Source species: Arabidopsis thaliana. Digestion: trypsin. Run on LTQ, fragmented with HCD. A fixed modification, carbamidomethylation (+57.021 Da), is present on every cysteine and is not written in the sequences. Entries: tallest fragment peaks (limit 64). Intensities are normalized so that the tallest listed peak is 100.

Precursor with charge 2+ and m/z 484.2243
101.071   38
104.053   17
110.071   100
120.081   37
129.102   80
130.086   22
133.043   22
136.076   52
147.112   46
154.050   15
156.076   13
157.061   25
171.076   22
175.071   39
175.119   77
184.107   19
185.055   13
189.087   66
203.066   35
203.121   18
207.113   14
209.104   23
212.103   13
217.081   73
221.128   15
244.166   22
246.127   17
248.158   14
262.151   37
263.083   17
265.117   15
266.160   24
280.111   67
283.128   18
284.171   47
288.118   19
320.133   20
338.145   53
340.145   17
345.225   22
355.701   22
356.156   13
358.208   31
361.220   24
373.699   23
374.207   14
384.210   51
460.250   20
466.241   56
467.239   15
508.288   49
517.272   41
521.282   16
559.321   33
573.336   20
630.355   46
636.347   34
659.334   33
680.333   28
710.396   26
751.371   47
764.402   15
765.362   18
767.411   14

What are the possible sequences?
SEAYGDAVR
Posterior probability: 90%
Other possibilities: n/a

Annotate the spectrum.
175.119  y1
345.225  y3
460.250  y4
517.272  y5
680.333  y6
751.371  y7
217.081  b2
288.118  b3
189.087  a2
136.076  imm(Y)

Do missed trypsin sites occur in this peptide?
None present.

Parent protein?
Vacuolar protein sorting-associated protein 51 homolog (VPS51, Q0WQ75), residues 173 to 181 (other genes whose proteins hold it: 3).

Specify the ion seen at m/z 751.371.
The ion y7 gives the peak at m/z 751.371; it corresponds to the last 7 residues (AYGDAVR), charge 1+.